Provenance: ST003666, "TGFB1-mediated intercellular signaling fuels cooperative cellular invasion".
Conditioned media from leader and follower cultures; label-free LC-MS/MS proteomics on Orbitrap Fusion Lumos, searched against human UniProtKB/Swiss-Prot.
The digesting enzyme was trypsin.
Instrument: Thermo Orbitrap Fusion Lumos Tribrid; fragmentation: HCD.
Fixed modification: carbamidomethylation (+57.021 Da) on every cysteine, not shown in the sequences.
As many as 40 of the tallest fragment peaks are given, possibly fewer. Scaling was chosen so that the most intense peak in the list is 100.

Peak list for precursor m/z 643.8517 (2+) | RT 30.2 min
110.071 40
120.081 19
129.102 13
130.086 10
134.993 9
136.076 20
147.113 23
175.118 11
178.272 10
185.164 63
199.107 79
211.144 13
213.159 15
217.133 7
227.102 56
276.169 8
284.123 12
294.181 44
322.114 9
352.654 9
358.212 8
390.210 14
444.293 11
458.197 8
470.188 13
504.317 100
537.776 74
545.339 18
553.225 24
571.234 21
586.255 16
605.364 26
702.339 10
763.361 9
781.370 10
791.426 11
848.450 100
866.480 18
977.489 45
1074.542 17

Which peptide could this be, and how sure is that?
VLPEGGETPLFK - strong, 95%

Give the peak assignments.
120.081 imm(F) | 129.102 y1-H2O | 130.086 y1-NH3 | 147.113 y1 | 185.164 a2 | 199.107 int TP | 211.144 int LP | 213.159 b2 | 227.102 int PE | 276.169 y2-H2O | 284.123 int PEG | 294.181 y2 | 358.212 int PLF | 470.188 int PEGGE | 504.317 y4 | 537.776 y10++ | 571.234 int PEGGET | 605.364 y5 | 791.426 y7 | 848.450 y8 | 977.489 y9 | 1074.542 y10

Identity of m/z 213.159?
The peak at m/z 213.159 is the ion b2, which here means the first 2 residues (VL), charge 1+.

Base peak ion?
That peak, m/z 504.317, is y4: the last 4 residues (PLFK), charge 1+.

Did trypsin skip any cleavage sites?
Count: 0.

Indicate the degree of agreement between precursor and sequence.
Since the calculated m/z is 643.8532, the error works out to -2.3 ppm.